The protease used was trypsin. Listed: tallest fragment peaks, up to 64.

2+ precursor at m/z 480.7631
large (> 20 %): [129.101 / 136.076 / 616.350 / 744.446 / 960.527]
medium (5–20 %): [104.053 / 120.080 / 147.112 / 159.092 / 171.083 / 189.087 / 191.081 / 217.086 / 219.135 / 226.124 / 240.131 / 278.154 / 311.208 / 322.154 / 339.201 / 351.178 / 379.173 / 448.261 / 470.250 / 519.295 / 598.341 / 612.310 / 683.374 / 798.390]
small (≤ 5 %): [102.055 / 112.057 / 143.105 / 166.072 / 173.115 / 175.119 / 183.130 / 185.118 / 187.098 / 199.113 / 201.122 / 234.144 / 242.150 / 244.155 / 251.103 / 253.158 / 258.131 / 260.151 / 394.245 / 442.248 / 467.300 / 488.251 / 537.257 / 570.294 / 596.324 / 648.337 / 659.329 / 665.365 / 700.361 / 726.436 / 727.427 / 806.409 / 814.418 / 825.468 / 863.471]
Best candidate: SEKPAGLMK (near certain)
Modifications: none; Formula: C41H73N11O13S; Mass error: +0.7 ppm; Explained intensity: 54%; Bond coverage: 7 of 8; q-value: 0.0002; Cleavage: one end was not made by the enzyme; Order taken from the database: S1-E2
Assignments:
ion	m/z
immonium E	102.055
immonium M	104.053
y1-H2O	129.101
y1	147.112
a2	189.087
int(AGL)	242.150
y5²⁺	260.151
y2	278.154
int(PAGL)	339.201
y4	448.261
y5	519.295
b6	570.294
y6	616.350
b7-H2O	665.365
b7	683.374
y7-NH3	727.427
y7	744.446
b8	814.418